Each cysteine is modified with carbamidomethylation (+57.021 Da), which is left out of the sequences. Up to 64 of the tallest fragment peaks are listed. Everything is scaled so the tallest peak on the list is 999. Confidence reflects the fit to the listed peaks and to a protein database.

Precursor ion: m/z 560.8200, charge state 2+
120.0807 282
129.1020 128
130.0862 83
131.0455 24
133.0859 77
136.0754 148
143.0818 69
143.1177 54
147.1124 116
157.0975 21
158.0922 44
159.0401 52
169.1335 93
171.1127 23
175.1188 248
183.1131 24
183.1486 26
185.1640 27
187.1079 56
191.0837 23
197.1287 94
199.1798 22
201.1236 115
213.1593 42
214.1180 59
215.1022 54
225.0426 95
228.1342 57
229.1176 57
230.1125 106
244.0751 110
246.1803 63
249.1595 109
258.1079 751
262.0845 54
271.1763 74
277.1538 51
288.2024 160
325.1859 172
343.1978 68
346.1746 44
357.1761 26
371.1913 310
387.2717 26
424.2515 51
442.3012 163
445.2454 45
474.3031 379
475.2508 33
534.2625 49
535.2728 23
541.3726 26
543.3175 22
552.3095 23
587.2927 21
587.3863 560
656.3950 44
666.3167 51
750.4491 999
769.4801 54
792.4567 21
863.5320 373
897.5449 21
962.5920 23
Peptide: (carb)-DVLYLSVIR
Match probability: 0.99
Modified residues: carbamylation on the N-terminus | Formula: C51H85N13O15 | Theoretical neutral mass: 1119.6288 Da | Error: -3.0 ppm | Intensity explained: 65% | Precursor neutral mass: 1119.625 Da | Order taken from the database: none
Marked peaks:
131.05 a1
136.08 imm. Y
158.09 y1-NH3
159.04 b1
175.12 y1
183.11 internal LS-H2O
185.16 internal VL-CO
187.11 internal SV
201.12 internal LS
213.16 internal VL
230.11 a2
249.16 internal LY-CO
258.11 b2
271.18 y2-NH3
277.15 internal LY
288.20 y2
343.20 a3
371.19 b3
387.27 y3
474.30 y4
552.31 precursor-NH3 2+
587.39 y5
750.45 y6
863.53 y7

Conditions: The sample is from Homo sapiens. The sample: run type: fraction series; strain: HEK293; material: cells; dose: 250 µg peptide; fraction: 01. Proteins were digested with trypsin. For these spectra the fragmentation method was HCD.